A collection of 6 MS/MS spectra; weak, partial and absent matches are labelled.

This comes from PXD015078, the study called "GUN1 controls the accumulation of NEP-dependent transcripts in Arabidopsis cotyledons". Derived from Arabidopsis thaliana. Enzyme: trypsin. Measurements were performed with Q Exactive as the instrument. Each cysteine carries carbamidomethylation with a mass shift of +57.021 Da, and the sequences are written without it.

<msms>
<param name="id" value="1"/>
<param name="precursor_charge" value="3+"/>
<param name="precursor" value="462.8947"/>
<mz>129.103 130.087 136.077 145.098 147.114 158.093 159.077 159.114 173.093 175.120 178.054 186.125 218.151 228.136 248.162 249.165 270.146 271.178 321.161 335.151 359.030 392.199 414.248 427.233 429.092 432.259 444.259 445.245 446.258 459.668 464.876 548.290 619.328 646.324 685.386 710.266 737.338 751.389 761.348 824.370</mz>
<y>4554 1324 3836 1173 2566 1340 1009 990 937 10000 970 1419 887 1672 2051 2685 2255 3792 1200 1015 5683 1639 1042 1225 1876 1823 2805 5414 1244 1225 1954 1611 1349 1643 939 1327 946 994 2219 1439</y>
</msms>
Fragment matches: no assignments
Putative IDs: unassigned

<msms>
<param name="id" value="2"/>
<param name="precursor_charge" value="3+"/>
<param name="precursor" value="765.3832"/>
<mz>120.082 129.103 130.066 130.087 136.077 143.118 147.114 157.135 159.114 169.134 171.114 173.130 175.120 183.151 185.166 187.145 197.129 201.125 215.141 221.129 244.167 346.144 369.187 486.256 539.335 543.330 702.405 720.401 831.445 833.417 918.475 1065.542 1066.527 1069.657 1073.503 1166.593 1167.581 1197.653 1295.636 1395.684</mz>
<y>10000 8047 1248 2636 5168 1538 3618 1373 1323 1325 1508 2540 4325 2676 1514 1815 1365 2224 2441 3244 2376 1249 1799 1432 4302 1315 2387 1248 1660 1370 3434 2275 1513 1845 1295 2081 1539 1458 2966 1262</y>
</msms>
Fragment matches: no assignments
Putative IDs: none found

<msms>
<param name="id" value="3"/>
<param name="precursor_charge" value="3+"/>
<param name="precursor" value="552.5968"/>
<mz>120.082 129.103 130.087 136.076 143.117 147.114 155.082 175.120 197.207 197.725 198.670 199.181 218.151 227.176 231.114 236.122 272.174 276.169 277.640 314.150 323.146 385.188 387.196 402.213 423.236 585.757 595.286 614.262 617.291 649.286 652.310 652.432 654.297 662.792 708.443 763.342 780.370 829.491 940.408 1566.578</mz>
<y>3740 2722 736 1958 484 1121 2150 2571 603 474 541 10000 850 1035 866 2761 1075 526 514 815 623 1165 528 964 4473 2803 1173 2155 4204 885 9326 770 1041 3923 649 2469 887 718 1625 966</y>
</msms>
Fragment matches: no assignments
Putative IDs: unassigned

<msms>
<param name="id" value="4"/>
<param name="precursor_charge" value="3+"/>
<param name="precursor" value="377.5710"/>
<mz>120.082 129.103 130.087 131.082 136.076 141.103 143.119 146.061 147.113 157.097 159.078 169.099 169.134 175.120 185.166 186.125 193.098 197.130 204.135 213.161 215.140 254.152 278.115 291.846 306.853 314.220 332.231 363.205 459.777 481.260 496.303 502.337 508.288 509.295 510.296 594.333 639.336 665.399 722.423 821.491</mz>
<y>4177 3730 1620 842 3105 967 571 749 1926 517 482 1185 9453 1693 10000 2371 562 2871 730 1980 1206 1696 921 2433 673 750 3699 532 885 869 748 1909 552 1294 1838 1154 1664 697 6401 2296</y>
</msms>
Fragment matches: no assignments
Putative IDs: unassigned

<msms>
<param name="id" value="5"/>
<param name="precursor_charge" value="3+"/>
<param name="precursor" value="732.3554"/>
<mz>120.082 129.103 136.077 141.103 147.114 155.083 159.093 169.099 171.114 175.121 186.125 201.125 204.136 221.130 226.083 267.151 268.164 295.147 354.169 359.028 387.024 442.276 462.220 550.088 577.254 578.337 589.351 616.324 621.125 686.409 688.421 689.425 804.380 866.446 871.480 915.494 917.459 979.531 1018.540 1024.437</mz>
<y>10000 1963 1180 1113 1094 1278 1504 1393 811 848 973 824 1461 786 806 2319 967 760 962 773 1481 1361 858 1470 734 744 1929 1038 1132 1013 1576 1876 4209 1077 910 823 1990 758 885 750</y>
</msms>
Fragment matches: no assignments
Putative IDs: no peptide assigned

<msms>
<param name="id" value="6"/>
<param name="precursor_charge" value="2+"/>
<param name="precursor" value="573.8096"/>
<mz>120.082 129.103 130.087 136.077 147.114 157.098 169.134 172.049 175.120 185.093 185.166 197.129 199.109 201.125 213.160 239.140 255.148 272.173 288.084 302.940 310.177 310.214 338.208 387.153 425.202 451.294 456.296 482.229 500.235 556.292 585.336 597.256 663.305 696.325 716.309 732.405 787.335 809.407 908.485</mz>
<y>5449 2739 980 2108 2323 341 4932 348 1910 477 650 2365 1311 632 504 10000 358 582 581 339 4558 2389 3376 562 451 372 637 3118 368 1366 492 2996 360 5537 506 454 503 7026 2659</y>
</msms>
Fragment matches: no assignments
Putative IDs: unassigned